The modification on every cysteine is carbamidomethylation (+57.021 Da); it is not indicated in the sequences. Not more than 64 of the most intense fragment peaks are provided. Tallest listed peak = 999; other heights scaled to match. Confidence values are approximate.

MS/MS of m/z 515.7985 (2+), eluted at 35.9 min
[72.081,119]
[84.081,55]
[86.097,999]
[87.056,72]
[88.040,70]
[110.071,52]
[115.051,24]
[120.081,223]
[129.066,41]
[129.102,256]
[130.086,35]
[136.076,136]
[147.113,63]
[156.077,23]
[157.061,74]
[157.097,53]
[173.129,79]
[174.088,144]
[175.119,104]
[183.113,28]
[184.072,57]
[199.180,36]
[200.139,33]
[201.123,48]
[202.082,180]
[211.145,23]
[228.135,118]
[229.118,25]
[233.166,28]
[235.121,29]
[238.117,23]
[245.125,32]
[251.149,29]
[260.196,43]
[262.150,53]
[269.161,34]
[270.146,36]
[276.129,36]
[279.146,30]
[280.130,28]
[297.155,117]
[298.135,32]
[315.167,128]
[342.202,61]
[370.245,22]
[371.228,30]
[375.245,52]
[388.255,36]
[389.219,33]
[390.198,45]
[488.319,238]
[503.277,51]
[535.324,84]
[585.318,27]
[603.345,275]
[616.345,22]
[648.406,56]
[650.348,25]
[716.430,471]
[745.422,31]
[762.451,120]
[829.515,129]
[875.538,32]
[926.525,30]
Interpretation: NSILDIISR
Certainty: very strong
Could also be: none in contention
Formula: C44H79N13O15 | Theoretical neutral mass: 1029.5819 Da | Error: +0.6 ppm | Bonds covered: 6 of 8 | Observed mass: 1029.582 Da
Peak assignments:
[72.081,119] <none>
[84.081,55] <none>
[86.097,999] <imm(L/I)>
[87.056,72] <a1>
[88.040,70] <imm(D)>
[110.071,52] <none>
[115.051,24] <none>
[120.081,223] <none>
[129.066,41] <none>
[129.102,256] <none>
[130.086,35] <none>
[136.076,136] <none>
[147.113,63] <none>
[156.077,23] <none>
[157.061,74] <none>
[157.097,53] <none>
[173.129,79] <internal SI-CO>
[174.088,144] <a2>
[175.119,104] <y1>
[183.113,28] <internal SI-H2O>
[184.072,57] <b2-H2O>
[199.180,36] <none>
[200.139,33] <none>
[201.123,48] <internal SI>
[202.082,180] <b2>
[211.145,23] <none>
[228.135,118] <none>
[229.118,25] <internal LD>
[233.166,28] <none>
[235.121,29] <none>
[238.117,23] <none>
[245.125,32] <y2-NH3>
[251.149,29] <none>
[260.196,43] <none>
[262.150,53] <y2>
[269.161,34] <none>
[270.146,36] <none>
[276.129,36] <none>
[279.146,30] <none>
[280.130,28] <none>
[297.155,117] <b3-H2O>
[298.135,32] <none>
[315.167,128] <b3>
[342.202,61] <internal ILD>
[370.245,22] <none>
[371.228,30] <none>
[375.245,52] <none>
[388.255,36] <none>
[389.219,33] <none>
[390.198,45] <none>
[488.319,238] <y4>
[503.277,51] <none>
[535.324,84] <none>
[585.318,27] <none>
[603.345,275] <y5>
[616.345,22] <none>
[648.406,56] <none>
[650.348,25] <none>
[716.430,471] <y6>
[745.422,31] <none>
[762.451,120] <none>
[829.515,129] <y7>
[875.538,32] <none>
[926.525,30] <none>
Likely co-fragmented peptide: GVINLFQIK [z=2] - y1 (147.113), b2 (157.097), y2 (260.196), y3 (388.255), y4 (535.324), y5 (648.406), y6 (762.451), y7 (875.538)

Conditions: Source organism: Trichuris suis. Proteins were subjected to digestion with trypsin. For these measurements the instrument was Q Exactive.